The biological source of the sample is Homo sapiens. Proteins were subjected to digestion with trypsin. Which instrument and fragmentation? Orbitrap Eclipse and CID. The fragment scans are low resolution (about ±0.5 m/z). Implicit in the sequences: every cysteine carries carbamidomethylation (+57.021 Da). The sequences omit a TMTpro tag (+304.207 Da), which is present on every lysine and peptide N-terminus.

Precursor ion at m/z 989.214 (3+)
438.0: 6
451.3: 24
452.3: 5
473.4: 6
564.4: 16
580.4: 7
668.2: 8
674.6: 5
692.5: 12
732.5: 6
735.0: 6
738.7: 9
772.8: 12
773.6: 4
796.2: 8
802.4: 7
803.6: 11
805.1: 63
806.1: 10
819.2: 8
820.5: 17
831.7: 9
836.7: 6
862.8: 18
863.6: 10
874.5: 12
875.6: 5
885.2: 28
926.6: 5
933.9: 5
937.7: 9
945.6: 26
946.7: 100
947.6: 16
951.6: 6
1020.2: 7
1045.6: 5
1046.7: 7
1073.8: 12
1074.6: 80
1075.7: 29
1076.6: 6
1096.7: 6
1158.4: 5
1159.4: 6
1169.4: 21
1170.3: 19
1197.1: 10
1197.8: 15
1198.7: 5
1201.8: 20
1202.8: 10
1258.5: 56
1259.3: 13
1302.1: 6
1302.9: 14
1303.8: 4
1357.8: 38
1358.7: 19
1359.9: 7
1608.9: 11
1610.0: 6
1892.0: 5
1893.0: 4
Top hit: VSQIAAAEPWPENATLYQQLK (high)
Modifications: only the fixed ones
Chemical formula: C123[13C]14H215N29[15N]4O39
Monoisotopic mass: 2964.6206 Da
Matched intensity: 68%
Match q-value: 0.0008
Source protein: Metaxin-2 (MTX2, O75431)
Protein positions: 9-29
Residues whose order the peaks leave open: V1-I4, P9-W10, P11-A14, L16-Y17
Fragment annotation:
451.3,y1
564.4,y2
692.5,y3
820.5,y4
1096.7,y6
1197.8,y7
1608.9,y11
805.1,y11^2
1892.0,y13
946.7,y13^2
732.5,b4
803.6,b5
874.5,b6
945.6,b7
1074.6,b8
1357.8,b10
885.2,b14^2
1073.8,b17^2
1201.8,b19^2
1258.5,b20^2
937.7,y13-18^2
926.6,b15-18^2
452.3,y1 isotope
875.6,b6 isotope
1075.7,b8 isotope
1198.7,y7 isotope
1358.7,b10 isotope
1610.0,y11 isotope
1893.0,y13 isotope